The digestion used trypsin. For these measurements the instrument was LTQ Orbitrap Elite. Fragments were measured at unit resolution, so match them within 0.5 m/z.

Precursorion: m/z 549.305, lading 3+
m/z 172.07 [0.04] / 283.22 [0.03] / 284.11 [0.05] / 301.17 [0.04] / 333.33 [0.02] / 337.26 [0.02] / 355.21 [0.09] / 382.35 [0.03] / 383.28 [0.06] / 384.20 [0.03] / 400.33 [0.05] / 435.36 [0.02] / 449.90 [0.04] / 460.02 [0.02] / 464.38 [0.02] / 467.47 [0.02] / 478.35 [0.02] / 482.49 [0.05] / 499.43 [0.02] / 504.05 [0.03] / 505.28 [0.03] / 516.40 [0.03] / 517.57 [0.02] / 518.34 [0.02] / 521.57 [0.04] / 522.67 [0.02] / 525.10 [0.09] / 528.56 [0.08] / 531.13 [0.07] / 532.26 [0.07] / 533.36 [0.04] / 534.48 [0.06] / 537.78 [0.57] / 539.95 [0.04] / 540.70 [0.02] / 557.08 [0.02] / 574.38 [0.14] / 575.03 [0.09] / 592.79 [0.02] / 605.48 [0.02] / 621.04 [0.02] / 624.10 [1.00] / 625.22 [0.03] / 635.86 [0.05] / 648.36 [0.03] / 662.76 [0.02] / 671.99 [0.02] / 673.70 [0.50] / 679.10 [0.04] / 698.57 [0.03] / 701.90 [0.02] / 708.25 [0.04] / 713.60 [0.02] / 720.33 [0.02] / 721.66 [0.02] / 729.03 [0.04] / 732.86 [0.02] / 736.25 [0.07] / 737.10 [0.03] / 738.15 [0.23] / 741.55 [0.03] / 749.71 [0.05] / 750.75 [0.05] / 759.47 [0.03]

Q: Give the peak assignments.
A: 525.10: y9^2, 574.38: y10^2 +V, 624.10: y11^2 +V, 673.70: y12^2 +V, 738.15: y13^2 +E, 172.07: b2 +GN, 301.17: b3 +E, 400.33: b4 +V

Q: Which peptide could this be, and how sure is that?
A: GNEVVVDVLQAPLHR
Match confidence: almost certain, 99%